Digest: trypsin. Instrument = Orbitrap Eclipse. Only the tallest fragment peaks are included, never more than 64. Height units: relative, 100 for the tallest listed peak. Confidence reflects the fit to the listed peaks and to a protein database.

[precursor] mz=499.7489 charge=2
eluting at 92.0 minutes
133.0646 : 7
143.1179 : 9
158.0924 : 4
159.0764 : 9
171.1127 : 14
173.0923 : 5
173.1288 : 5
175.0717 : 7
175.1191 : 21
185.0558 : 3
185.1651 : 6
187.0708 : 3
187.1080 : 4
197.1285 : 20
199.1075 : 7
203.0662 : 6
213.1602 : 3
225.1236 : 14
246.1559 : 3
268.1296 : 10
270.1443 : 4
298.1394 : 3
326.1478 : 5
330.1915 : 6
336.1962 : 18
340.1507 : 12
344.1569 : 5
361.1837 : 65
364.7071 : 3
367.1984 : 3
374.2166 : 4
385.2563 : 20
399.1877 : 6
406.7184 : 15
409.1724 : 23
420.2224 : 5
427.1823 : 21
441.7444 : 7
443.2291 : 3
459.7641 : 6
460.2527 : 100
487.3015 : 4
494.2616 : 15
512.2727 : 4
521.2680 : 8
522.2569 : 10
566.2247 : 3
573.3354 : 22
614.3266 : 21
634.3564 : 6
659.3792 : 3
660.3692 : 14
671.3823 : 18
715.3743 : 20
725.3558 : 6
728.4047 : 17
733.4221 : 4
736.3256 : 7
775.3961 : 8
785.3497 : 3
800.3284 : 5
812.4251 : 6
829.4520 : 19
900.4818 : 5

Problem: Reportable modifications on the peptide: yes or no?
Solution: None to report.

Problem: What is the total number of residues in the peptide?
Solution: The peptide is 10 residues long.

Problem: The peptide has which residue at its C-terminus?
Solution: Arginine (R)

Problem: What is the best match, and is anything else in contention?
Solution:
#1 DAPTGGDPLR (0.99)

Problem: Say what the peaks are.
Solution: 614.3266 [y6]; 175.1191 [y1]; 385.2563 [y3]; 715.3743 [y7]; 406.7184 [y8++]; 159.0764 [a2]; 812.4251 [y8]; 158.0924 [y1-NH3]; 187.0708 [b2]
Probable second peptide in the scan: VATGPSIQAR (2+), giving 171.1127 [b2]; 246.1559 [y2]; 374.2166 [y3]; 487.3015 [y4]; 671.3823 [y6]; 728.4047 [y7]; 829.4520 [y8]